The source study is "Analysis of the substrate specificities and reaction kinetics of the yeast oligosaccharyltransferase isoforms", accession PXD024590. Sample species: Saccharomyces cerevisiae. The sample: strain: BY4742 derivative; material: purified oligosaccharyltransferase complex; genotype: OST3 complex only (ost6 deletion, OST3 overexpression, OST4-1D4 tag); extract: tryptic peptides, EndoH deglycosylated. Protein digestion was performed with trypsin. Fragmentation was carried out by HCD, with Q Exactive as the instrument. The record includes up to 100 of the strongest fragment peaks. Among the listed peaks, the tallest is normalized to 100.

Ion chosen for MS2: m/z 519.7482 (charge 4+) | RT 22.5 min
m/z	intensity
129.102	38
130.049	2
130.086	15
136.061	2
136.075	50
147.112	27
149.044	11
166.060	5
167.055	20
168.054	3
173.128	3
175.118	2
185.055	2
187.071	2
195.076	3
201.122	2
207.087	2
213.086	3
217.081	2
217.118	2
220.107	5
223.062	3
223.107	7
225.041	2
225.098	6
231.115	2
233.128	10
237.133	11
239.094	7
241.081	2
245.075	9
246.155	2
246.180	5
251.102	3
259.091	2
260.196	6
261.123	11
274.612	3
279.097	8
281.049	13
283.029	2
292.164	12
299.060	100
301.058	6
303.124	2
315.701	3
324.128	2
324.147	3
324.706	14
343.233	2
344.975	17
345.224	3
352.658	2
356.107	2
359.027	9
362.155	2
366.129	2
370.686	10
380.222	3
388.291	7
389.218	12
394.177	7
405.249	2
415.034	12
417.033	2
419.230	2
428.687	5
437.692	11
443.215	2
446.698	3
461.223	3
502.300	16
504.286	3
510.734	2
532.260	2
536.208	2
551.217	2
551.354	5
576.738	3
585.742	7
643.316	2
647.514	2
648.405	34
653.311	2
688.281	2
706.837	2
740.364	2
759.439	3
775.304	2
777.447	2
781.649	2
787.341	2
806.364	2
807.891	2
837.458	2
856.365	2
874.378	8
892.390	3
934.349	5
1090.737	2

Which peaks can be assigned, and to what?
147.112 (y1), 260.196 (y2), 388.291 (y3), 551.354 (y4), 648.405 (y5), 324.706 (y5(2+)), 777.447 (y6), 237.133 (b2), 461.223 (b4), 231.115 (b4(2+)), 532.260 (b5), 324.147 (b6(2+)), 352.658 (b7(2+)), 892.390 (b9), 446.698 (b9(2+)), 585.742 (b11(2+)), 129.102 (y1-H2O), 130.086 (y1-NH3), 759.439 (y6-H2O), 380.222 (y6-H2O(2+)), 443.215 (b4-H2O), 787.341 (b8-H2O), 394.177 (b8-H2O(2+)), 874.378 (b9-H2O), 437.692 (b9-H2O(2+)), 576.738 (b11-H2O(2+)), 324.128 (internal HAD), 362.155 (internal HSH), 366.129 (internal SYD), 389.218 (internal PYK), 405.249 (internal YKI), 502.300 (internal PYKI), 136.075 (imm(Y))

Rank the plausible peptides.
1. VHSHADGTSYDEEPYKIK (confidence 99%)

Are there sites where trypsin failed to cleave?
1 missed: after K16.

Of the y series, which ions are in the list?
y1, y2, y3, y4, y5 and y6.

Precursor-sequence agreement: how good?
The theoretical value, m/z 519.7472, yields a relative error of +2.0 ppm.